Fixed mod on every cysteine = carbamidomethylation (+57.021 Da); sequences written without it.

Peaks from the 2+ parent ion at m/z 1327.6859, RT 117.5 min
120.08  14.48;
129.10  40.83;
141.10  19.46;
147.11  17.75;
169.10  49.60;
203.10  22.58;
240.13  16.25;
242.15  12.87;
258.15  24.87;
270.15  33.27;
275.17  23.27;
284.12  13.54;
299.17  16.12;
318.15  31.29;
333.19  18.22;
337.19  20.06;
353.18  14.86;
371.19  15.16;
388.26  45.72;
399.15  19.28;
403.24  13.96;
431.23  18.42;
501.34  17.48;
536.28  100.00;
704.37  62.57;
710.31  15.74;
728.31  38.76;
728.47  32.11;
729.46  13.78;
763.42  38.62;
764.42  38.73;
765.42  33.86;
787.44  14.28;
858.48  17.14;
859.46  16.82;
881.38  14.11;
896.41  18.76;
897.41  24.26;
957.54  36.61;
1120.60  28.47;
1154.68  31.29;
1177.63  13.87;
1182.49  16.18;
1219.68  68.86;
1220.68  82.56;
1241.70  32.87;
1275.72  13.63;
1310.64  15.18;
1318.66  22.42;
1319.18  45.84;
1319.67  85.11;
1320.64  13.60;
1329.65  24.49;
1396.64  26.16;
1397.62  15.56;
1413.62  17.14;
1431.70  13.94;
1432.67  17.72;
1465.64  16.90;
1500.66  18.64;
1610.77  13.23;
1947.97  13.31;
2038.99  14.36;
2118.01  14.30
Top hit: QGDAMLSSHSGQTISPSEIGGLILQK, good, 90%
Theoretical neutral mass: 2653.3381 Da; Precursor error: +7.2 ppm; Bond coverage: 8 of 25; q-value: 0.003; Organism: Candida albicans; Neutral mass: 2653.357 Da; Order not shown by the fragments: Q1-D3, A4-I14, P16-I19, G20-L22
Assignments:
- y(1), 147.11
- y(2), 275.17
- y(3), 388.26
- y(4), 501.34
- y(7), 728.47
- y(11), 1154.68
- y(12), 1241.70
- y(23)²⁺, 1177.63
- b(14), 1413.62
- b(15), 1500.66
- y(1)-H2O, 129.10
- y(2)-NH3, 258.15
- b(12)-NH3, 1182.49
- b(14)-NH3, 1396.64
- precursor-H2O²⁺, 1318.66
- precursor-NH3²⁺, 1319.18
- precursor-NH3²⁺ iso1, 1319.67

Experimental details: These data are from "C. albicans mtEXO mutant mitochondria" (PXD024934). Sample species: Candida albicans. Recorded for this sample: material: isolated mitochondria; extract: FASP trypsin digest. Protein digestion was performed with trypsin. Precursors were fragmented using HCD; instrument: LTQ Orbitrap Elite.